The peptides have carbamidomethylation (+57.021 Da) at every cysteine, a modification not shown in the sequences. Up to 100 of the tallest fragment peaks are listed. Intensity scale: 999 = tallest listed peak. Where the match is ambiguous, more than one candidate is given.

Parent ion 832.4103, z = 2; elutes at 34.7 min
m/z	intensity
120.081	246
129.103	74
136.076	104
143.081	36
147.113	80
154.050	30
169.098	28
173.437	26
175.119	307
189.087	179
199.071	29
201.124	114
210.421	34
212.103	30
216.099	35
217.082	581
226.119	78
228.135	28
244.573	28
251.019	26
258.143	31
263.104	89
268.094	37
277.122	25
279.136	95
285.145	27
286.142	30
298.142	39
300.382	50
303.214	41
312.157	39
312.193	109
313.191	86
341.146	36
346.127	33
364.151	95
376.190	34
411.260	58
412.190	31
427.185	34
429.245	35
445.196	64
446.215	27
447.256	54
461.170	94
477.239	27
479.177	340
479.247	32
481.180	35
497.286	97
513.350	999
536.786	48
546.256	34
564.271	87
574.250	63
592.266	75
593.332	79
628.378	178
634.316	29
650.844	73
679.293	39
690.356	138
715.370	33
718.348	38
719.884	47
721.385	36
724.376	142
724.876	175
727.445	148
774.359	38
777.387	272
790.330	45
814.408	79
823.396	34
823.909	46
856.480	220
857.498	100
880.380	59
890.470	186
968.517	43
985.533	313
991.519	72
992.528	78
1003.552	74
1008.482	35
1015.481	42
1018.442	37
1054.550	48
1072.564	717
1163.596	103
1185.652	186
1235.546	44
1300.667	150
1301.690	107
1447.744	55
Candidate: SEFDLSEEVDPIKR (prob. 0.99)
Theoretical neutral mass: 1662.8101 Da
Explained intensity: 64%
Order not fixed by the main ion series: S1-E2, P11-I12
Labelled peaks: 120.081 immonium F; 175.119 y1; 189.087 a2; 199.071 b2-H2O; 201.124 internal LS; 217.082 b2; 263.104 internal FD; 303.214 y2; 312.157 internal VDP; 346.127 internal SEE; 364.151 b3; 376.190 internal FDL; 445.196 internal DLSE; 461.170 b4-H2O; 479.177 b4; 513.350 y4; 536.786 y9++; 574.250 b5-H2O; 592.266 b5; 593.332 y10++; 628.378 y5; 650.844 y11++; 679.293 b6; 715.370 y12-H2O++; 724.376 y12++; 724.876 y12++ M+1; 727.445 y6; 790.330 b7-H2O; 856.480 y7; 985.533 y8; 1018.442 b9-H2O; 1054.550 y9-H2O; 1072.564 y9; 1185.652 y10; 1300.667 y11; 1447.744 y12

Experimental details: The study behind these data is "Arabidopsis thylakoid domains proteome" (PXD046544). Sample species: Arabidopsis thaliana. Sample conditions: strain: Col-0; genotype: wild type; material: thylakoid stroma lamellae fraction. Peptides were produced with trypsin as the protease. Fragmentation was carried out by HCD, with Q Exactive as the instrument.